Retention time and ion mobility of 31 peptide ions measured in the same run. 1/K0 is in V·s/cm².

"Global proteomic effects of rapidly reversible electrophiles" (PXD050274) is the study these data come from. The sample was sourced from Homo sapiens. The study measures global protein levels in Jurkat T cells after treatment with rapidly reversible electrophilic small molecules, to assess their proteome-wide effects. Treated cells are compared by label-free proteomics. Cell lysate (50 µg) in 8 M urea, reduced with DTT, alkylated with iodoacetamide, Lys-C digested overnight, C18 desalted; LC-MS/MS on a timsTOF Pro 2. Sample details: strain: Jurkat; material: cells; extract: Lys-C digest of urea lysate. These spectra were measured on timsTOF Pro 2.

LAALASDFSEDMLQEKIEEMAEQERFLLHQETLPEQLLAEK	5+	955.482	50.9	1.082
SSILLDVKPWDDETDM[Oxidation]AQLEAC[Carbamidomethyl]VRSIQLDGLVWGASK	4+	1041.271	49.5	1.163
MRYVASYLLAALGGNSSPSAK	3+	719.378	42.2	1.001
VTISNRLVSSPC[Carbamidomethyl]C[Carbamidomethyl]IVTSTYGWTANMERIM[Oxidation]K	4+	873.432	38.1	1.051
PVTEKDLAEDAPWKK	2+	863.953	26.8	1.105
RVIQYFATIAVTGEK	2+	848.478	33.9	1.066
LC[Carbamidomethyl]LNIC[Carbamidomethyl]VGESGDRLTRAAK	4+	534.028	30.2	0.792
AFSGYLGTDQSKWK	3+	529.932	28.8	0.781
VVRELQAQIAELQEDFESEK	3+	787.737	42.5	0.918
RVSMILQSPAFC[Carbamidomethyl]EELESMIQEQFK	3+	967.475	50.6	1.020
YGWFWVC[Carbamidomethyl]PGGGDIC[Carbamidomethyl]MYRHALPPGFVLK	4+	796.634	46.1	0.999
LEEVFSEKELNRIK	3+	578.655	28.7	0.846
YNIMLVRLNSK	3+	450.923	32.5	0.759
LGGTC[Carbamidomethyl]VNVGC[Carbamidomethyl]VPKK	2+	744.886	22.1	1.041
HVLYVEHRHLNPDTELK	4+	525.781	20.9	0.866
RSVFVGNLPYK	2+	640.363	28.5	0.942
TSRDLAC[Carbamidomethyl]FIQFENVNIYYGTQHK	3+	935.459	39.5	1.079
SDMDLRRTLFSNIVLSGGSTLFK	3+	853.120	46.2	0.971
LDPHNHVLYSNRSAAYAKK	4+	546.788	17.7	0.779
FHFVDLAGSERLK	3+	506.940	30.9	0.823
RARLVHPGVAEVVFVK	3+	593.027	26.3	0.886
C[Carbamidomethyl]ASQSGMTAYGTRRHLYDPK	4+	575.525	20.0	0.837
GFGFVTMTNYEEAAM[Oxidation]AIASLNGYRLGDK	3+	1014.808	50.2	1.196
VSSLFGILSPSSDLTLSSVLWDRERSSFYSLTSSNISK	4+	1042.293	52.1	1.130
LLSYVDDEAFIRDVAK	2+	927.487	39.0	1.166
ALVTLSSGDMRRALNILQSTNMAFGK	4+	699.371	45.3	0.897
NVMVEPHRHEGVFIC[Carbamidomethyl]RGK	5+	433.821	20.2	0.731
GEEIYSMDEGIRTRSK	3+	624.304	24.0	0.862
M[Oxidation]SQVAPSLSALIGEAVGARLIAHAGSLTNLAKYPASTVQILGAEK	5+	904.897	51.0	1.124
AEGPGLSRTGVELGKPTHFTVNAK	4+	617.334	26.3	0.915
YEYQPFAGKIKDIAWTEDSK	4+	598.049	34.4	0.873